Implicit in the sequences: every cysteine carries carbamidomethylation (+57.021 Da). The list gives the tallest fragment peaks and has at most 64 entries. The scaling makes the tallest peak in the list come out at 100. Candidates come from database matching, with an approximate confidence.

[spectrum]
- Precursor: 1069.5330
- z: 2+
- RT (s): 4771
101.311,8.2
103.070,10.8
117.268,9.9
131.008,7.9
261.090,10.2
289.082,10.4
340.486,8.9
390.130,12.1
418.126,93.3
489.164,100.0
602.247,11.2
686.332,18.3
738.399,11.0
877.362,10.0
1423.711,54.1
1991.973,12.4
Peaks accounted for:
y6: 738.399
y12: 1423.711
b2: 289.082
b3: 418.126
b4: 489.164
b5: 602.247
b17: 1991.973
a2: 261.090
a3: 390.130
internal PLMNMV: 686.332
Top hit: [Delta:H(2)C(2)]-DM[Oxidation]EALLPLMNMVIYSIDK
Probability correct: 40%
Not ruled out: none
Precursor neutral mass: 2137.051 Da

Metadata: The sample material stems from Homo sapiens. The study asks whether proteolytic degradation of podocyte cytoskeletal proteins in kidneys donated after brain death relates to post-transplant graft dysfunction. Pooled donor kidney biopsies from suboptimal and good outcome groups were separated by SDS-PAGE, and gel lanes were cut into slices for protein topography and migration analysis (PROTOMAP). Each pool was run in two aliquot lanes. Sample conditions: run type: fraction series; material: kidney cortex biopsy, pooled; fraction: gel slice 12. The proteins underwent trypsin digestion. The measurements were made on Q Exactive HF.